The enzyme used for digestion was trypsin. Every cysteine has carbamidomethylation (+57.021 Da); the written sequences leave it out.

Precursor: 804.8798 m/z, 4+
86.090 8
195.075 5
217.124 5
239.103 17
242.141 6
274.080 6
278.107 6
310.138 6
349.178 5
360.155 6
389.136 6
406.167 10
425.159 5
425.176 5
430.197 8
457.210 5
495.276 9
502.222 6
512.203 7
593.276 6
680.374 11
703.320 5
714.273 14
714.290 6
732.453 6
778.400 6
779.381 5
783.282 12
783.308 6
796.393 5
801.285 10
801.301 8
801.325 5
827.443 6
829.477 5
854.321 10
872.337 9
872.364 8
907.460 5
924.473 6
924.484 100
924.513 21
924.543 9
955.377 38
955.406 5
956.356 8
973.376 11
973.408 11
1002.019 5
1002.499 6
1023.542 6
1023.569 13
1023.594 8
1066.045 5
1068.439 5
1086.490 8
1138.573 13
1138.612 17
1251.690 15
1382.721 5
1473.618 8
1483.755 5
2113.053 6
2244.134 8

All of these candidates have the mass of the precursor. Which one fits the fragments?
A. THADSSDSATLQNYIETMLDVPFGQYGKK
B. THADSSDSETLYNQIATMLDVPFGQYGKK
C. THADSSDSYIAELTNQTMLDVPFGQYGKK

Choice A, THADSSDSATLQNYIETMLDVPFGQYGKK. Totals of matched b and y ions: 18 for A, 12 for B and 12 for C.

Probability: 98%
Interpreted peaks: b4 = 425.176, b5 = 512.203, int. PFGQY = 593.276, y6 = 680.374, b7 = 714.273, b8-18 = 783.282, b8 = 801.301, y7 = 827.443, b9-18 = 854.321, b9 = 872.337, y8-17 = 907.460, y8 = 924.484, b10-18 = 955.377, b10 = 973.376, y17(2+) = 1002.019, y9 = 1023.569, y18(2+) = 1066.045, b11-18 = 1068.439, b11 = 1086.490, y10 = 1138.573, y11 = 1251.690, y12 = 1382.721, b14-18 = 1473.618, y13 = 1483.755, y18-18 = 2113.053, y19 = 2244.134